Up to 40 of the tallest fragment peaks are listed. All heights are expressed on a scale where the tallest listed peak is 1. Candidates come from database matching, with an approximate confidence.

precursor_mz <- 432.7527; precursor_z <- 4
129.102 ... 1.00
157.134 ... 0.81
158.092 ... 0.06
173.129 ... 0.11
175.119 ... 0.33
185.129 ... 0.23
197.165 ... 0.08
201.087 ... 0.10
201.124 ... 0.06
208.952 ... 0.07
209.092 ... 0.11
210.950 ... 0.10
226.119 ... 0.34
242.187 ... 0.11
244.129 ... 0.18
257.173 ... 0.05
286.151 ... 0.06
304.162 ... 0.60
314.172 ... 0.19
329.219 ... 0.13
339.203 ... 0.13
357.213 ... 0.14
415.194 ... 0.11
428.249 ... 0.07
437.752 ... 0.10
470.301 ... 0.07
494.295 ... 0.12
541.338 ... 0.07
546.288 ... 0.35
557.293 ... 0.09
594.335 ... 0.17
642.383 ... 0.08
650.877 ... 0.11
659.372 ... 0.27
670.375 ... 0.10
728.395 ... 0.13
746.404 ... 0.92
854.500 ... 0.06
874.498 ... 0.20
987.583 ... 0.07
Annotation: 175.119 [y(1)], 304.162 [y(2)], 546.288 [y(4)], 659.372 [y(5)], 746.404 [y(6)], 874.498 [y(7)], 437.752 [y(7)++], 987.583 [y(8)], 494.295 [y(8)++], 594.335 [y(10)++], 650.877 [y(11)++], 185.129 [b(2)], 428.249 [b(4)], 541.338 [b(5)], 854.500 [b(8)], 357.213 [b(10)+++], 158.092 [y(1)-NH3], 286.151 [y(2)-H2O], 415.194 [y(3)-H2O], 728.395 [y(6)-H2O], 157.134 [a(2)], 173.129 [int SL-CO], 201.087 [int AE], 201.124 [int SL], 242.187 [int KI], 244.129 [int DK], 314.172 [int IAE], 329.219 [int IKS]
Top hit: ALDKIAEIKSLLEER (99%)
Modifications: none
Share of listed intensity explained: 73%
Bond coverage: 10 of 14
Protein match: SAGA-associated factor 29 (SGF29, Q96ES7)
Taxon: Homo sapiens
Order not fixed by the main ion series: A1-L2, D3-K4, A6-E7, L12-E13

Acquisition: The sample was sourced from Homo sapiens. Digested with trypsin. Fragmentation = HCD.